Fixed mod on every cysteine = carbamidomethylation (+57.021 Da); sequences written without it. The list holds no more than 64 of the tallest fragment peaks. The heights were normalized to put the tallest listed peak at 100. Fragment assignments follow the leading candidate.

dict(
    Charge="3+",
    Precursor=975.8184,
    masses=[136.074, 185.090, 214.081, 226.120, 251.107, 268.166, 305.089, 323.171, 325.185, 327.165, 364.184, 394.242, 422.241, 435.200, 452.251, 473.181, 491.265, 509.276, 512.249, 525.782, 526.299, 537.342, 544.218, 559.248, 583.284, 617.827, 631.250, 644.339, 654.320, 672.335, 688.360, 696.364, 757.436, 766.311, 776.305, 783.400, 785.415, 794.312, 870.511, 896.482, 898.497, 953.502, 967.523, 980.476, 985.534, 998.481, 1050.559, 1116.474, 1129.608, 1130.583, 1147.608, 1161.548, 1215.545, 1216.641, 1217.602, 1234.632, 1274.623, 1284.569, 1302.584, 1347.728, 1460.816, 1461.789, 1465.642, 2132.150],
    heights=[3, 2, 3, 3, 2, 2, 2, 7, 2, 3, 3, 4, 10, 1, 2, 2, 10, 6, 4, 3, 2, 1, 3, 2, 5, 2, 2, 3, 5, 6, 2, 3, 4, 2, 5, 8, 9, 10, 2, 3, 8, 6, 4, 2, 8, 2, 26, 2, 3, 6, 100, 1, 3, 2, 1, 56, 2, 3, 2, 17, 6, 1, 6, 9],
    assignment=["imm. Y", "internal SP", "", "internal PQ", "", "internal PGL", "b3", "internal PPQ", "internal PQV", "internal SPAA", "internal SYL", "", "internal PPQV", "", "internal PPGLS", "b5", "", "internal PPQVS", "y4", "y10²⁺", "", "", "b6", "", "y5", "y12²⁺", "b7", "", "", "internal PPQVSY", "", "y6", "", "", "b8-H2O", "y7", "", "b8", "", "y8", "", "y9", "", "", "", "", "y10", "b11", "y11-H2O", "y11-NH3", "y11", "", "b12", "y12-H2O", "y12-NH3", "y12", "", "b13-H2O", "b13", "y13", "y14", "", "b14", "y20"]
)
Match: GCSPAASYPPQVSYLISPPGLSIASYSR (99%)
Molecular formula: C131H201N33O41S; Precursor mass error: -1.5 ppm; Bonds covered: 19 of 27; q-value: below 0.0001; Precursor neutral mass: 2924.433 Da; Order taken from the database: G1-S3, P4-A5, P9-Q11, S25-R28

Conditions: Origin (species): Sus scrofa domesticus. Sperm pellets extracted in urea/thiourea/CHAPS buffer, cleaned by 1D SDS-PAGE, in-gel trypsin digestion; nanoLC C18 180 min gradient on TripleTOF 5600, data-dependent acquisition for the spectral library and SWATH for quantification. Sample conditions: material: spermatozoa. The protein sample was treated with trypsin for digestion. Instrument for these spectra: TripleTOF 5600.